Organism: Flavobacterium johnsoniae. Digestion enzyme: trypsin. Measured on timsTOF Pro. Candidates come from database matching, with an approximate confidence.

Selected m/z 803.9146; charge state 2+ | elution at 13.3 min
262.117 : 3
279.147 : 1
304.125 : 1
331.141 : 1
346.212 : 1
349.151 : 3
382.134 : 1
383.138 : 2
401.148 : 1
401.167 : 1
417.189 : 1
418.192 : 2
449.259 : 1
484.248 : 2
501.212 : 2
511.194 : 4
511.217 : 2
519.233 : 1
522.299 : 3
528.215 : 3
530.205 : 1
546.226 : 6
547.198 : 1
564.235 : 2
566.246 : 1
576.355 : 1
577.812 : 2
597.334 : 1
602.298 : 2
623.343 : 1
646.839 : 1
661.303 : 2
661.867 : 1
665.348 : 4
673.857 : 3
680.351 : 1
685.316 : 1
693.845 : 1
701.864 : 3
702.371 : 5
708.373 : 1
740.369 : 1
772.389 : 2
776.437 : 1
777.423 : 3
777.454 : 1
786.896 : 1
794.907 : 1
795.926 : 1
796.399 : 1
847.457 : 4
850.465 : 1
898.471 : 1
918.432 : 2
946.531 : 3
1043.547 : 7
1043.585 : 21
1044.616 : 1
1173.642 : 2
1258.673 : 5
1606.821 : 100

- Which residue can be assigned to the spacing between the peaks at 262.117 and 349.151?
  A residue mass of 87.032, that of serine (S), matches the observed gap of 87.034.

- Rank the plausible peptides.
  GFGSSQPVASNKTAAGK
Estimated confidence: 99%

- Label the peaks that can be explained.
  y_4 346.21; y_8 776.44; y_9 847.46; y_10 946.53; y_11 1043.59; y_11^2+ 522.30; y_13 1258.67; y_15^2+ 701.86; b_3 262.12; b_4 349.15; b_6 564.24; b_7 661.30; b_10 918.43; y_12-NH3^2+ 577.81; b_4-H2O 331.14; b_6-H2O 546.23; b_15-NH3^2+ 693.85; p-H2O^2+ 794.91; p 1606.82; internal PVASNK 597.33; y_15^2+ 13C 702.37

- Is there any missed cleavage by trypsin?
  The peptide has 1, after K12.

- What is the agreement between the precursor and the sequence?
  By calculation the m/z is 803.9128, which means an error of +2.2 ppm.